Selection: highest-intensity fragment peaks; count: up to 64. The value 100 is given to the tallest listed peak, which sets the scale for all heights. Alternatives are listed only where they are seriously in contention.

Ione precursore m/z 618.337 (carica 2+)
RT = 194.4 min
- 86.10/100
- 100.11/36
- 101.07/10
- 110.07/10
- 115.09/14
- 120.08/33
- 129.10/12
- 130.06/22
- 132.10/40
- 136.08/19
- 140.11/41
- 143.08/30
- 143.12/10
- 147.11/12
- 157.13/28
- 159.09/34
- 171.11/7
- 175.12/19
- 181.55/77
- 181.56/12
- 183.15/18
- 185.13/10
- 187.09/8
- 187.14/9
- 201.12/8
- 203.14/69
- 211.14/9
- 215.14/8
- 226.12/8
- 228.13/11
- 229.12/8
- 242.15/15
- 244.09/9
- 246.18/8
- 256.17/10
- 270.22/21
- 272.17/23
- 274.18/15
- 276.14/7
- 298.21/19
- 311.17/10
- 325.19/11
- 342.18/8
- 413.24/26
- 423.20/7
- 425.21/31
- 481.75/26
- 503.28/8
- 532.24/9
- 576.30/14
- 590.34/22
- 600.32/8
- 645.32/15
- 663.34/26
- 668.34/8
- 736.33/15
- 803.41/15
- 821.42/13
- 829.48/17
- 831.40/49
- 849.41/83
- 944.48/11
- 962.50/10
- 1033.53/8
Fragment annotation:
  86.10 imm. L/I
  849.41 b6
  203.14 y2
  831.40 b6-H2O
  132.10 y1
  159.09 imm. W
  425.21 b6 2+
  143.08 internal AA
  157.13 a1
  663.34 b5
  481.75 b7 2+
  413.24 b3
  270.22 a2
  136.08 imm. Y
  298.21 b2
  645.32 b5-H2O
  274.18 y3
  576.30 b4
  115.09 internal AA-CO
  821.42 a6
  944.48 b7-H2O
  962.50 b7
  185.13 y2-H2O
  256.17 y3-H2O
  229.12 internal ID
  201.12 internal ID-CO
  1033.53 b8
ID: K[Propionyl]IDYSWIAAL - weak; else [Propionyl]-KIDYSWIAAL - very weak
The site of the modification is ambiguous.
Protein match: WD repeat-containing protein 75 (WDR75, Q8IWA0)
Residues: 821-830
Species: Homo sapiens

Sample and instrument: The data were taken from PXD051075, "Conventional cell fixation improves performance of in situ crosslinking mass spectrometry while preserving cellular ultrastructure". The study covers Escherichia coli and Homo sapiens. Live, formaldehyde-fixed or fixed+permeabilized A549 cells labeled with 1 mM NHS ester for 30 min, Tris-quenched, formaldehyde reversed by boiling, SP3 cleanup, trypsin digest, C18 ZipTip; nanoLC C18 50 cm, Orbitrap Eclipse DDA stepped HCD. The sample: strain: A549; material: cells; treatment: 4% formaldehyde fixation; dose: 1 mM labeling reagent; time: 30 min labeling; medium: Ham's F-12K with 10% FBS. Digestion enzyme: trypsin. Recorded with HCD fragmentation (instrument: Orbitrap Eclipse).